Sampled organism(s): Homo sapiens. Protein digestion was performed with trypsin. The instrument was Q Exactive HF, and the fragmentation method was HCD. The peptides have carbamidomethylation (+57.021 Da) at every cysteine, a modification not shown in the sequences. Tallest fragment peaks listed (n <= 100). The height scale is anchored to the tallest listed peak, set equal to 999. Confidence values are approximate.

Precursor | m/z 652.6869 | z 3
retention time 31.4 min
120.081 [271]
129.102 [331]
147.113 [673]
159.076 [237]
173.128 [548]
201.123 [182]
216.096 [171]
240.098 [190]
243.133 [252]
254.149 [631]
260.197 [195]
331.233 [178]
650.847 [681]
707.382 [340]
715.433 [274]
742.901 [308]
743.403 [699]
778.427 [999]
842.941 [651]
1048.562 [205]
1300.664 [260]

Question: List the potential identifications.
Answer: ASLEAAIADAEQRGELAIK
P(correct): 99%

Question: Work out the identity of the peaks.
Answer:
y1-H2O	129.10
y1	147.11
b2	159.08
internal SL-CO	173.13
internal SL	201.12
internal LE	243.13
b3-H2O	254.15
y2	260.20
y3	331.23
y12(2+)	650.85
y13(2+)	707.38
y14(2+)	742.90
y15(2+)	778.43
y16(2+)	842.94
y12	1300.66

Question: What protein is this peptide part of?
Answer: Keratin, type II cytoskeletal 8 (KRT8, P05787), residues 329 to 347.

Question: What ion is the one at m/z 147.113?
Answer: The peak at m/z 147.113 belongs to y1, i.e. the last residue (K), charge 1+.